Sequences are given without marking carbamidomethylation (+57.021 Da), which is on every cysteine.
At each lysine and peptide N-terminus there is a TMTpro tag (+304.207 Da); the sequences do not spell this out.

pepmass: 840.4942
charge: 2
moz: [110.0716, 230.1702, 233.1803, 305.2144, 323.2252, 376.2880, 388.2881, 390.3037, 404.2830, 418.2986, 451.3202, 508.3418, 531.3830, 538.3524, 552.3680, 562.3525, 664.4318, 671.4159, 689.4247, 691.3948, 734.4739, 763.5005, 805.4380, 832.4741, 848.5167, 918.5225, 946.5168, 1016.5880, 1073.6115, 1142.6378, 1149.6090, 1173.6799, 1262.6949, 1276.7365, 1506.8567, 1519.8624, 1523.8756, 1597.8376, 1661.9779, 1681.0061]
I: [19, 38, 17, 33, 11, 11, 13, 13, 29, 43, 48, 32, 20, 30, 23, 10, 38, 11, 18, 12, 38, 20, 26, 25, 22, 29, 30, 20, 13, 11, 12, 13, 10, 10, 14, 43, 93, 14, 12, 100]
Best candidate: LLGEDNPVSK 99%
Elemental formula: C62[13C]14H128N14[15N]4O23
Calculated mass: 1678.9751 Da
Share of listed intensity explained: 36%
Protein: Aminopeptidase RNPEPL1 (RNPEPL1, A0A9F2WIV6)
Residues: 186-195
Taxon: Python bivittatus
Neutral mass: 1678.974 Da
Peak identities: 451.3202 y1; 418.2986 b1; 734.4739 y4; 305.2144 tag ion; 946.5168 b6; 538.3524 y2; 918.5225 a6; 832.4741 b5; 848.5167 y5; 531.3830 b2; 390.3037 a1; 1149.6090 y8; 1142.6378 b8; 1262.6949 y9

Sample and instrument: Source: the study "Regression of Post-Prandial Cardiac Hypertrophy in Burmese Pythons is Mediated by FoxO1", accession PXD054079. The material is from Python bivittatus. Experimental condition: material: heart ventricle tissue; mixed: pooled feeding timepoints (TMT multiplex). The protease here was trypsin. Acquisition instrument: Q Exactive HF-X. Charge deconvolution was applied to those fragments whose charge was readable.